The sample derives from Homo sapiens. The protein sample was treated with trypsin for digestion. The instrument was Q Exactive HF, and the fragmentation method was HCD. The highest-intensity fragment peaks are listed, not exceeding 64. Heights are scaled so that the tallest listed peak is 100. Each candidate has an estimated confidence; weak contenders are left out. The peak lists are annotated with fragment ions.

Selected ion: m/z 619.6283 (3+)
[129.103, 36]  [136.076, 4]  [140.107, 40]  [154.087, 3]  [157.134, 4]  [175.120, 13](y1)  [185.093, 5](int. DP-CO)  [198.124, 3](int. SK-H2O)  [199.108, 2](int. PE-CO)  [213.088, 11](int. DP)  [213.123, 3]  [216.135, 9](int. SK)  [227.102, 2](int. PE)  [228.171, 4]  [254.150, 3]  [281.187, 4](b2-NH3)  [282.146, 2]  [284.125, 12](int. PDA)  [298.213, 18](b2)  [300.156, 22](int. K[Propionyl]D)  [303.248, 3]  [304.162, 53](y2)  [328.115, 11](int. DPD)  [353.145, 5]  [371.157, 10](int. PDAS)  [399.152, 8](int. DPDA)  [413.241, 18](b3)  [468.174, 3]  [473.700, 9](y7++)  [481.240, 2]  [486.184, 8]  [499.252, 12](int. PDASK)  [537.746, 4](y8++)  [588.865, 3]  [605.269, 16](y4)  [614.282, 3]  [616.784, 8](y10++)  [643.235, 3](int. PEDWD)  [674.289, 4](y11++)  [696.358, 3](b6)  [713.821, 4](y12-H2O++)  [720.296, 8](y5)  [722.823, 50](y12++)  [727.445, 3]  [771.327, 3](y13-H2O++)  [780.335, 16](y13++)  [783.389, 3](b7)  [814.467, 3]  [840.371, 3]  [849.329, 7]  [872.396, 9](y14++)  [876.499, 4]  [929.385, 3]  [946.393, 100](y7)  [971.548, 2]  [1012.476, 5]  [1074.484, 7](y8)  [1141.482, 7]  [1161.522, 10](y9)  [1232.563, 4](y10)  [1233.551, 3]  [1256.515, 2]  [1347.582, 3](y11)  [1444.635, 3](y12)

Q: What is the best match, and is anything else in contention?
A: {"IK[Propionyl]DPDASKPEDWDER": "90%"}

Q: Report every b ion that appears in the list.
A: b2, b3, b6 and b7.

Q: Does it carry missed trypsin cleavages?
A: No missed sites.

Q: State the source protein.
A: Calreticulin (CALR, P27797), residues 208 to 222.

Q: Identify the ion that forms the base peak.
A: At m/z 946.393: y7, corresponding to the last 7 residues (PEDWDER), charge 1+.